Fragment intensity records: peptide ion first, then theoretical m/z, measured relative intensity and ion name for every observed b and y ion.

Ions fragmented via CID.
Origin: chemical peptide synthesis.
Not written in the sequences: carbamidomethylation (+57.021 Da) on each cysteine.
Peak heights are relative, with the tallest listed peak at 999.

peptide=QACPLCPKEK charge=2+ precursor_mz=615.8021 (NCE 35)
276.155  262 "y2+", 331.171  25 "y5++", 360.134  185 "b3+"
404.250  304 "y3+", 436.239  245 "y7++", 478.228  25 "b8++"
501.303  657 "y4+", 516.254  779 "y8++", 542.749  262 "b9++"
570.270  999 "b5+", 661.334  248 "y5+", 730.301  87 "b6+"
774.418  109 "y6+", 827.354  782 "b7+", 871.471  659 "y7+"
955.449  537 "b8+", 1031.501  329 "y8+", 1084.491  874 "b9+"
1102.538  975 "y9+"

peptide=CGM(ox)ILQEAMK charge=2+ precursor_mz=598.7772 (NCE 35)
218.059  82 "b2+", 278.153  73 "y2+", 349.190  156 "y3+"
360.191  12 "y6++", 365.095  368 "b3+", 478.179  527 "b4+"
478.233  527 "y4+", 490.251  283 "y8++", 591.263  298 "b5+"
606.292  344 "y5+", 719.321  999 "b6+", 719.376  999 "y6+"
832.460  543 "y7+", 848.364  116 "b7+", 919.401  111 "b8+"
979.495  161 "y8+", 1036.517  44 "y9+", 1050.442  217 "b9+"

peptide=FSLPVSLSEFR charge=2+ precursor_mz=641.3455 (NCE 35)
235.108  28 "b2+", 322.187  45 "y2+", 326.177  2 "y5++"
348.192  25 "b3+", 369.693  2 "y6++", 419.227  2 "y7++"
445.245  7 "b4+", 451.230  34 "y3+", 467.753  485 "y8++"
524.295  432 "y9++", 538.262  138 "y4+", 544.313  27 "b5+"
567.811  6 "y10++", 631.345  20 "b6+", 651.346  56 "y5+"
738.378  191 "y6+", 744.429  31 "b7+", 831.461  9 "b8+"
837.446  47 "y7+", 934.499  999 "y8+", 960.504  12 "b9+"
1047.583  61 "y9+", 1107.572  6 "b10+", 1134.615  11 "y10+"